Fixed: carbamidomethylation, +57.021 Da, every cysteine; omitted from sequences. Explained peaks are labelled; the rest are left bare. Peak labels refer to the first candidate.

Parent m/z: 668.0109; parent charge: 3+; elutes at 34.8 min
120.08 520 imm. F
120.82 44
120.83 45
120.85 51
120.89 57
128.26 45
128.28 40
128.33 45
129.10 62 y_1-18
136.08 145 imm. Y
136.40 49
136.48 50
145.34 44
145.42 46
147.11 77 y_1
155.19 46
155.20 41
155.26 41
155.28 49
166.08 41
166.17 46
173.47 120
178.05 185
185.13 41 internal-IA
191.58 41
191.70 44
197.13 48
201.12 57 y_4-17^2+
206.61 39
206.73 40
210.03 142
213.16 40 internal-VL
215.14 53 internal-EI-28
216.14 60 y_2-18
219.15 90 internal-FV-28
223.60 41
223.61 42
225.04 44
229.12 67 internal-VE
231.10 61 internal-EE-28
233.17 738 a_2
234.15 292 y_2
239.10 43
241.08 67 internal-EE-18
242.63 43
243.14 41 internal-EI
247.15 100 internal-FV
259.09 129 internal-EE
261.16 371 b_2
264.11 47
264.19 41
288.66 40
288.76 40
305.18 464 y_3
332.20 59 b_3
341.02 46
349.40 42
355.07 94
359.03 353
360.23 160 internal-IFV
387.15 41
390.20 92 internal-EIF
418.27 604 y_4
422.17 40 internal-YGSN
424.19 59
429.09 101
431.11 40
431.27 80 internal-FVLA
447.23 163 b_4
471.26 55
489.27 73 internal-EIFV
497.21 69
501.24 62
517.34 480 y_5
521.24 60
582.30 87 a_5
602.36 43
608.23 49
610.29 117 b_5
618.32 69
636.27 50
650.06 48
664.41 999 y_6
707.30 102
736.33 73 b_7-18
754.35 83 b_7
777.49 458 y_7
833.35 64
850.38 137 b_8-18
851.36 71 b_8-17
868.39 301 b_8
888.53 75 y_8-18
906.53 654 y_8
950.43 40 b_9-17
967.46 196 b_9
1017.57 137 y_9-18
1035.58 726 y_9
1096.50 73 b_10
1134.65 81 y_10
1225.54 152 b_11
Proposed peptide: FIADYGSNVEEIFVLASK
Probability: 99%
Not ruled out: none found
PTMs: none; Share of listed intensity explained: 75%; Cleavages seen: 15 of 17; Protein match: Glutamate synthase (NADPH) large chain (KsCSTR_24380, Q1Q3W5); Residues: 428-445; Organism: Kuenenia stuttgartiensis; Precursor neutral mass: 2001.011 Da

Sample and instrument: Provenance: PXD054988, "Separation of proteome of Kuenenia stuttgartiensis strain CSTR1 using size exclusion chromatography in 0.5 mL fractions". The biological source of the sample is Candidatus Kuenenia stuttgartensis. Sample details: run type: fraction series; strain: CSTR1; material: cell extract; extract: size exclusion fraction F3 (0.5 mL); fraction: F3. Digestion protease: trypsin. MS instrument: Orbitrap Fusion | fragmentation: HCD.